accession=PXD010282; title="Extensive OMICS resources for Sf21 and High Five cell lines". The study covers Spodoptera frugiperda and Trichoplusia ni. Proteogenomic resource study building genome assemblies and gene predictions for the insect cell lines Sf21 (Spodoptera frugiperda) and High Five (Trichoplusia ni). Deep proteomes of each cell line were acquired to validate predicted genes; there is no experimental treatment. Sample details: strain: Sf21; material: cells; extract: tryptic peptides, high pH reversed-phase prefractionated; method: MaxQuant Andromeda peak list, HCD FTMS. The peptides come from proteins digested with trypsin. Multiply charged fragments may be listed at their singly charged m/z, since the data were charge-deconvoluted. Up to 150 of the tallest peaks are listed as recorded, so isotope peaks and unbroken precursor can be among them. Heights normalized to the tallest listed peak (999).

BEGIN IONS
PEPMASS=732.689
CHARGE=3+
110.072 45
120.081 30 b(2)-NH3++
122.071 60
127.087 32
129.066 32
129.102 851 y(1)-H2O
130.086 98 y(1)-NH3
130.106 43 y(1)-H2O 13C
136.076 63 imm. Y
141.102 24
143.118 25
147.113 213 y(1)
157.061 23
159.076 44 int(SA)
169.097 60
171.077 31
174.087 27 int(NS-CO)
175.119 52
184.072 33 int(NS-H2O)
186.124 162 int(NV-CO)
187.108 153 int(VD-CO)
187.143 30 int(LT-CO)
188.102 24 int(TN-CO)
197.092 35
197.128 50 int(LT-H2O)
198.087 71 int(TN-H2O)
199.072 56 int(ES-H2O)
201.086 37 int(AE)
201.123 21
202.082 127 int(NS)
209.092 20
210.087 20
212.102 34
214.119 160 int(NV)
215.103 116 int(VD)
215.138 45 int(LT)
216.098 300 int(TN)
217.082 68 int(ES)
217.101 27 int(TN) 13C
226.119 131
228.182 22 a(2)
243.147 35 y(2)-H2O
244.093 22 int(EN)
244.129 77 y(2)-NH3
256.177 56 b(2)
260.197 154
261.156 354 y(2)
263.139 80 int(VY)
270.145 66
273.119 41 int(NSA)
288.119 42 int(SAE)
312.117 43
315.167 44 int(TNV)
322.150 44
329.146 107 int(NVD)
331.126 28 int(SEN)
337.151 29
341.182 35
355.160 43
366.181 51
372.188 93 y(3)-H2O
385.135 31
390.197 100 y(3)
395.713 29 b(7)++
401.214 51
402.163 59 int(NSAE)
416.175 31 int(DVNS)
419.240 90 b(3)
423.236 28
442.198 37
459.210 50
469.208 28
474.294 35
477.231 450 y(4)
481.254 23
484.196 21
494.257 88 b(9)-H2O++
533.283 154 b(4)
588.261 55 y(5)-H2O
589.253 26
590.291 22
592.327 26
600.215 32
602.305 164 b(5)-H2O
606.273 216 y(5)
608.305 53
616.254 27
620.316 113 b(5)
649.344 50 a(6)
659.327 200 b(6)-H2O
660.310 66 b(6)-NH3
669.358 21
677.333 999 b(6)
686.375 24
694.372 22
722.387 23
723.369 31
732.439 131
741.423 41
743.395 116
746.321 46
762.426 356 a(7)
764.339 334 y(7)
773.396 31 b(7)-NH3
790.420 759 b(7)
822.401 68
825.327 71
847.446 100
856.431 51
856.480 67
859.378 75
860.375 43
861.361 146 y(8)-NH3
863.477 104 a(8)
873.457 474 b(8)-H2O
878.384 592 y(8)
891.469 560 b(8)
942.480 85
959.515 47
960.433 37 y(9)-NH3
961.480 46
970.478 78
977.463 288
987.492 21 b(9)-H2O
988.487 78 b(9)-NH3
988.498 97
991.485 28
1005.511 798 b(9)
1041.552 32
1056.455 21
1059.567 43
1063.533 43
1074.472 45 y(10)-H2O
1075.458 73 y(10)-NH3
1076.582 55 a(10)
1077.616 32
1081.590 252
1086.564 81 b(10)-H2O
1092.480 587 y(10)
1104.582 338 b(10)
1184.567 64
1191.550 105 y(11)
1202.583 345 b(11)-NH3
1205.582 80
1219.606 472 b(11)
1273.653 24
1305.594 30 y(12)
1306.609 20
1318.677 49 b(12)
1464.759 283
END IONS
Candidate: RVYNSGLTNVDVNSAESENK
Confidence: very strong, 99%
Mods: none; Chemical formula: C90H146N28O36; Monoisotopic mass: 2195.0455 Da; Bonds covered: 17 of 19; Source protein: Mitochondrial import receptor subunit TOM40 homolog 1 (LOC118280699, A0A2H1WBQ1); Protein's organism: Spodoptera frugiperda; Precursor neutral mass: 2195.045 Da